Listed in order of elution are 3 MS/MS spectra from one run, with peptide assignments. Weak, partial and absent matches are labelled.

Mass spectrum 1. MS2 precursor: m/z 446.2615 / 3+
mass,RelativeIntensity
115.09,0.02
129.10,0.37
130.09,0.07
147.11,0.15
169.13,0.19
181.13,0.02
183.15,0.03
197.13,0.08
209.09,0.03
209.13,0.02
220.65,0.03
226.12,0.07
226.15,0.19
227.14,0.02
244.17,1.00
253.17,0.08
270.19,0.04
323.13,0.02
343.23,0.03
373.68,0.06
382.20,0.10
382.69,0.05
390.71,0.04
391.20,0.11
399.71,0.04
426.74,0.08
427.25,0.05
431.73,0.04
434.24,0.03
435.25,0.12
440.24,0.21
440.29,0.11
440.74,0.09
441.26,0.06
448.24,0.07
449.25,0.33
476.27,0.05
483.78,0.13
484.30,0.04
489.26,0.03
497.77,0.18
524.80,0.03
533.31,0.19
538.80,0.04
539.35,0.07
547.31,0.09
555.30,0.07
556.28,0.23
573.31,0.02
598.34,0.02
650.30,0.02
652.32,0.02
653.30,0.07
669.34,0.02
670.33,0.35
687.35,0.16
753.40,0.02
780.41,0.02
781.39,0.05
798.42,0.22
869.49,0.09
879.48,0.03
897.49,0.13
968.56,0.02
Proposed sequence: LRGNNN(+0.98)KVPVPK (prob. 65%); or LRGNN(+0.98)NKVPVPK (prob. 30%)
The peaks do not settle the modification site.
Protein match: Uncharacterized protein (KIW84_024496, A0A9D5B7S8)
Measured neutral mass: 1335.763 Da
Fragment matches for the first candidate:
244.17	y2
129.10	y1-H2O
670.33	b6
449.25	b8++
798.42	b7
440.24	b8-H2O++
226.15	y2-H2O
169.13	internal VP-CO
497.77	b9++
147.11	y1
897.49	b8
391.20	b7-NH3++
440.74	b8-NH3++
547.31	b10++
869.49	a8
197.13	internal VP
253.17	b2-NH3
539.35	y5
555.30	b5
130.09	y1-NH3
653.30	b6-NH3
441.26	b4
781.39	b7-NH3
390.71	b7-H2O++
270.19	b2
399.71	b7++
538.80	b10-NH3++
343.23	y3
220.65	y4++
879.48	b8-H2O
489.26	b9-NH3++
227.14	y2-NH3
652.32	b6-H2O
780.41	b7-H2O

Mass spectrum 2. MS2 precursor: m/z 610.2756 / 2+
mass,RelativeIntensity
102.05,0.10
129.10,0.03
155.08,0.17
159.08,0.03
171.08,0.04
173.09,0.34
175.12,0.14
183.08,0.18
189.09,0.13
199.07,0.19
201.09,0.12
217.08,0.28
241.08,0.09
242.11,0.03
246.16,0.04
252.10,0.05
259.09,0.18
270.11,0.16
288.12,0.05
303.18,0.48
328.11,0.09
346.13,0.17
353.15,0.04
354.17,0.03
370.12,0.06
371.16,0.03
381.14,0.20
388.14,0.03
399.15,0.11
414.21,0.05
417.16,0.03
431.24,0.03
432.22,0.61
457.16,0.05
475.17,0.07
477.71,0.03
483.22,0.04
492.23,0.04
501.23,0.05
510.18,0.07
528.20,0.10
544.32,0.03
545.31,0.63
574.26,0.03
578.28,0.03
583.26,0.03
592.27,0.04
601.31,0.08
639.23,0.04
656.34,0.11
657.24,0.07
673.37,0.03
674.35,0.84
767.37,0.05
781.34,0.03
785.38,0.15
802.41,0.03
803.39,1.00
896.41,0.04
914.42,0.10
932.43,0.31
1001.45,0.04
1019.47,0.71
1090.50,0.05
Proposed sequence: EASEEEIQ(+0.98)GAR (prob. 99%)
PTMs: deamidation on Q8
Error: +0.2 ppm
Protein match: Protein CHAPERONE-LIKE PROTEIN OF POR1, chloroplastic (KIW84_042961, A0A9D4XCA9)
Measured neutral mass: 1218.537 Da
Fragment matches:
803.39	y7
674.35	y6
1019.47	y9
545.31	y5
432.22	y4
303.18	y3
173.09	a2
932.43	y8
217.08	internal SE
199.07	internal SE-H2O
183.08	b2-H2O
259.09	internal EE
346.13	internal SEE
270.11	b3-H2O
785.38	y7-H2O
175.12	y1
189.09	internal SE-CO
201.09	b2
399.15	b4-H2O
656.34	y6-H2O
528.20	b5-H2O
102.05	a1
914.42	y8-H2O
241.08	internal EE-H2O
328.11	internal SEE-H2O
475.17	internal SEEE
657.24	b6-H2O
370.12	internal EEE-H2O
414.21	y4-H2O
288.12	b3
501.23	y9-H2O++
1090.50	y10
1001.45	y9-H2O
246.16	y2
388.14	internal EEE
417.16	b4
159.08	internal AS

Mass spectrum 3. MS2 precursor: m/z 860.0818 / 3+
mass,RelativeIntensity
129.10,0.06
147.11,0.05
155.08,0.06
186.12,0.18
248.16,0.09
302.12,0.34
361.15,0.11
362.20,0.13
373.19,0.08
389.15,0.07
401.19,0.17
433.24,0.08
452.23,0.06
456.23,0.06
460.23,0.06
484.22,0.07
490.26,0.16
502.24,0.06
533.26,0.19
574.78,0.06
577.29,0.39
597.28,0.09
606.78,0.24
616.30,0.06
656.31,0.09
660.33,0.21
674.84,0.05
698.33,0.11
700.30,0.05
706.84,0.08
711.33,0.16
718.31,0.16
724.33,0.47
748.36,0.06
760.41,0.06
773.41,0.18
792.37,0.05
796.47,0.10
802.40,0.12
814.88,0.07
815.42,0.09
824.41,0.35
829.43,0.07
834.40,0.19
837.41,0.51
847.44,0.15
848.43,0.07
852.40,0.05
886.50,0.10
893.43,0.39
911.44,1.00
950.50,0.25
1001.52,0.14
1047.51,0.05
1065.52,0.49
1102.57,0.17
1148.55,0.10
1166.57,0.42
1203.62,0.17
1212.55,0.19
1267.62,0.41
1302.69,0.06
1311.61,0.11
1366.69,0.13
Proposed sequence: NVM(+31.99)VHNLSPGMVTTDLLM(+15.99)SGANTK (prob. 50%); or NVMVHNLSPGM(+31.99)VTTDLLM(+15.99)SGANTK (prob. 35%)
The peaks do not settle the modification site.
Protein match: chlorophyll(ide) b reductase (KIW84_044602, A0A9D5AQL5)
Measured neutral mass: 2577.224 Da
Fragment matches for the first candidate:
837.41	y8
1065.52	y10
724.33	y7
1166.57	y11
1267.62	y12
577.29	y6
950.50	y9
606.78	b11++
660.33	y7-CH4SO
533.26	y10++
1212.55	b11
186.12	a2
773.41	y8-CH4SO
1203.62	y12-CH4SO
1102.57	y11-CH4SO
490.26	y5
1001.52	y10-CH4SO
362.20	y3
1366.69	y13
698.33	b13-NH3++
1311.61	b12
886.50	y9-CH4SO
656.31	b12++
248.16	y2
706.84	b13++
433.24	y4
814.88	b15++
129.10	y1-H2O
574.78	y11-H2O++
1302.69	y13-CH4SO
452.23	internal HNLS
748.36	b14-H2O++
155.08	internal PG
147.11	y1
1047.51	y10-H2O
674.84	y13-H2O++

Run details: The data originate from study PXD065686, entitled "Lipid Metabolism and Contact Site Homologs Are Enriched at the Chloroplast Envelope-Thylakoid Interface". Biological source: Lathyrus oleraceus. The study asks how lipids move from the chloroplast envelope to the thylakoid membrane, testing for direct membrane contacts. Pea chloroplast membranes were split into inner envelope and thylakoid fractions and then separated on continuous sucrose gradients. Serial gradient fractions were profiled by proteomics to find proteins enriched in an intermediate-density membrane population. Recorded for this sample: material: chloroplast membrane fraction; extract: sucrose gradient membrane fraction, in-gel tryptic digest. The protein sample was treated with trypsin for digestion. These spectra were measured on Orbitrap Eclipse.